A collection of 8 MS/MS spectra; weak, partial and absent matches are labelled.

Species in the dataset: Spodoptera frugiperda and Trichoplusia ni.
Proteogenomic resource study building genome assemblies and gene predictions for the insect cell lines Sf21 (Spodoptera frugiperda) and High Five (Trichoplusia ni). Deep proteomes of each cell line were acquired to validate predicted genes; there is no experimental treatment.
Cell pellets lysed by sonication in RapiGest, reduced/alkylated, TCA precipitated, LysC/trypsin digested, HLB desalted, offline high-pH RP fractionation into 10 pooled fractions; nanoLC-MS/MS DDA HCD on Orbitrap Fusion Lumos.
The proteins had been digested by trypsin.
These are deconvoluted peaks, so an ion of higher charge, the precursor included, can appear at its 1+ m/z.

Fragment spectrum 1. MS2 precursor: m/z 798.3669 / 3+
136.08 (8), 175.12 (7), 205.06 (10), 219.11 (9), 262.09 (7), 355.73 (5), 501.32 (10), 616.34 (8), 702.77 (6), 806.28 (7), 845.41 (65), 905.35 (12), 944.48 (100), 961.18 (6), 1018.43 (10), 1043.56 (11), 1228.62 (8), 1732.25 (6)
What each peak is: 136.08 is immonium Y | 175.12 is y1 | 205.06 is int(M(+15.99)G) | 262.09 is int(M(+15.99)GG) | 501.32 is y5 | 616.34 is y6 | 806.28 is b7 | 845.41 is y8 | 905.35 is b8 | 944.48 is y9 | 1018.43 is b9 | 1043.56 is y10 | 1228.62 is y13
Suggested sequence: YMN(+0.98)GHSDVIM(+15.99)GGAVVNDDALAAR
How sure: favoured

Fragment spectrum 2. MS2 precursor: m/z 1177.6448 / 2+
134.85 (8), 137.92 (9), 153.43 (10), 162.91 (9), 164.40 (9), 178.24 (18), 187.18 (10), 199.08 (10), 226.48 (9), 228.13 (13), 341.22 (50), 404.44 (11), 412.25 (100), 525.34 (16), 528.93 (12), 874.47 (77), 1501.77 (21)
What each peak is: 228.13 is b2 | 341.22 is b3 | 412.25 is b4 | 525.34 is b5 | 874.47 is y8 | 1501.77 is y14
Suggested sequence: (+43.01)-AIIAIITNPVNSMVPIASEVMK
How sure: uncertain

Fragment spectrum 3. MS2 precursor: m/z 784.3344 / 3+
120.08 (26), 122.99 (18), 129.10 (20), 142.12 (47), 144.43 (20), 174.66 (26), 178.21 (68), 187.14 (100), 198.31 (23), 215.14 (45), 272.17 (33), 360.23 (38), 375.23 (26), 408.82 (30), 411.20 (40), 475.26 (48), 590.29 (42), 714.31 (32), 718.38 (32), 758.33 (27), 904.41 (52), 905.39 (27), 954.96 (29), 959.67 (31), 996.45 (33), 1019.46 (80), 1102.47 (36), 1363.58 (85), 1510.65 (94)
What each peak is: 120.08 is immonium F | 129.10 is y1-H2O | 187.14 is a2 | 215.14 is b2 | 360.23 is y3 | 475.26 is y4 | 590.29 is y5 | 714.31 is y12++ | 904.41 is y8 | 1363.58 is y12-CH4SO | 1510.65 is y13-CH4SO
Suggested sequence: ITDN(+0.98)GQFFFNM(+15.99)DAQDDDRGK
How sure: favoured

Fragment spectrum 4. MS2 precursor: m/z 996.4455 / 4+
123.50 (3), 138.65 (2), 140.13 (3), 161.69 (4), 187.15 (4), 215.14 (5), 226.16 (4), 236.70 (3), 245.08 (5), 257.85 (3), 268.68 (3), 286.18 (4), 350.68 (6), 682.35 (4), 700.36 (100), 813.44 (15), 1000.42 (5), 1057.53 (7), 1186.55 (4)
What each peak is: 187.15 is a2 | 215.14 is b2 | 226.16 is int(PK) | 245.08 is int(ED) | 286.18 is b3 | 350.68 is y6++ | 682.35 is y6-H2O | 700.36 is y6 | 813.44 is y7 | 1057.53 is y9 | 1186.55 is y10
Suggested sequence: TLAAM(+15.99)TSFVESDGEGAEPKPSVSEDDEEDELPARDEL at M+1
How sure: uncertain

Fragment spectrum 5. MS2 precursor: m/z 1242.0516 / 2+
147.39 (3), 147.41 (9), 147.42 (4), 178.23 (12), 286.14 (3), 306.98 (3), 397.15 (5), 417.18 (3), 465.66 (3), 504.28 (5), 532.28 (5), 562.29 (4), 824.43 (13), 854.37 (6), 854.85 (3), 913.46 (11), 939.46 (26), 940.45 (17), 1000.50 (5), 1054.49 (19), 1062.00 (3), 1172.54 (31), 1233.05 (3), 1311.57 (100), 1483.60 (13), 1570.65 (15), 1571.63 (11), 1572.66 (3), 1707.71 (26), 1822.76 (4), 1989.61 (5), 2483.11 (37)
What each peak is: 286.14 is int(DGL) | 397.15 is int(HSGD) | 504.28 is a5 | 532.28 is b5 | 562.29 is y5 | 824.43 is y7 | 854.37 is y15++ | 913.46 is b8 | 939.46 is y8 | 1000.50 is b9 | 1054.49 is y9 | 1172.54 is b11 | 1233.05 is parent-H2O++ | 1311.57 is y11 | 1483.60 is y13 | 1570.65 is y14 | 1707.71 is y15 | 1822.76 is b16 | 2483.11 is parent
Suggested sequence: FVDGLMIHSGDPC(+57.02)N(+0.98)DYVNTATR
How sure: probable
Theoretical neutral mass: 2482.0893 Da
Precursor error: -0.3 ppm

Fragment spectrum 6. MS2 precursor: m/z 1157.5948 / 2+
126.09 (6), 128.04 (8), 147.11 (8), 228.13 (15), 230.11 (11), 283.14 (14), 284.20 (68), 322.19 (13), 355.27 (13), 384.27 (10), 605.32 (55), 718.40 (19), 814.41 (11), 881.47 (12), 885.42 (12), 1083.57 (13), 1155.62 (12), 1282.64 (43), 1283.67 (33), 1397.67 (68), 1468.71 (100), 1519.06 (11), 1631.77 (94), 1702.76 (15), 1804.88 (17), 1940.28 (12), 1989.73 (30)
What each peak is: 147.11 is y1 | 228.13 is int(VQ) | 230.11 is int(QT) | 284.20 is b3 | 605.32 is y5 | 718.40 is y6 | 881.47 is y7 | 1083.57 is y9 | 1282.64 is y12 | 1397.67 is y13 | 1468.71 is y14 | 1631.77 is y15
Suggested sequence: LGLVQTAYAN(+0.98)GAATTYITDELK
How sure: probable
Theoretical neutral mass: 2313.1740 Da
Precursor error: +0.4 ppm
Source protein: Phosphoacetylglucosamine mutase (LOC113495499, A0A7E5VP73)
Position in protein: 328-349

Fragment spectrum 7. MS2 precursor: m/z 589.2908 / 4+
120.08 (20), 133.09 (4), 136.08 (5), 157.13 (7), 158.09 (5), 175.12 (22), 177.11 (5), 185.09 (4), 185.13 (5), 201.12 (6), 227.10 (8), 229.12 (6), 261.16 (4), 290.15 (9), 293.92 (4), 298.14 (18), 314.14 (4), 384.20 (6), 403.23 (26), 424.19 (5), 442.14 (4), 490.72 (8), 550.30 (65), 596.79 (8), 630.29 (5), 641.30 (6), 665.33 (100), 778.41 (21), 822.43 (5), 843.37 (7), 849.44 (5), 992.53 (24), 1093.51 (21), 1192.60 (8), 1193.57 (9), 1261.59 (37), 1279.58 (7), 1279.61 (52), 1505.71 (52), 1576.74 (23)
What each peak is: 120.08 is immonium F | 157.13 is int(AL-CO) | 158.09 is y1-NH3 | 175.12 is y1 | 185.09 is int(SP) | 185.13 is int(AL) | 201.12 is int(LD-CO) | 227.10 is int(PE) | 229.12 is int(LD) | 261.16 is int(FL) | 290.15 is y2 | 298.14 is int(PEA) | 314.14 is int(SPE) | 384.20 is b3 | 403.23 is y3 | 490.72 is b8++ | 550.30 is y4 | 596.79 is b10++ | 665.33 is y5 | 778.41 is y6 | 843.37 is b7 | 849.44 is y7 | 1093.51 is b9 | 1261.59 is b11-H2O | 1279.61 is b11 | 1505.71 is b13 | 1576.74 is b14
Suggested sequence: FVHSEN(+0.98)QHLVSPEALDFLDR
How sure: probable
Other possibilities: FVHSENQ(+0.98)HLVSPEALDFLDR - outside chance
Theoretical neutral mass: 2353.1339 Da
Precursor error: +0.1 ppm

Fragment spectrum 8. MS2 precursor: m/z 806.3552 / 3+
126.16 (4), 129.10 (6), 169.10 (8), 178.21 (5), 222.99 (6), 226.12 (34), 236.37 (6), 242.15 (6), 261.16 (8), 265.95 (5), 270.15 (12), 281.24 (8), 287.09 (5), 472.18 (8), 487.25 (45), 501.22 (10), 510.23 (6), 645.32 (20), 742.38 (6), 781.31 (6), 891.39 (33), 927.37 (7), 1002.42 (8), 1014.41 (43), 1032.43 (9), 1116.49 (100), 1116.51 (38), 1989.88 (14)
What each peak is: 129.10 is y1-H2O | 169.10 is int(PA) | 226.12 is int(PQ) | 261.16 is y2 | 270.15 is int(PAT) | 487.25 is y4 | 501.22 is b5 | 510.23 is y9++ | 645.32 is y6 | 891.39 is y8 | 927.37 is b9-H2O | 1002.42 is y19++ | 1014.41 is b10-H2O | 1032.43 is b10 | 1116.49 is y10
Suggested sequence: SPTQSNNSESPATPQMN(+0.98)GTPENK
How sure: probable
Theoretical neutral mass: 2416.0449 Da
Precursor error: -0.5 ppm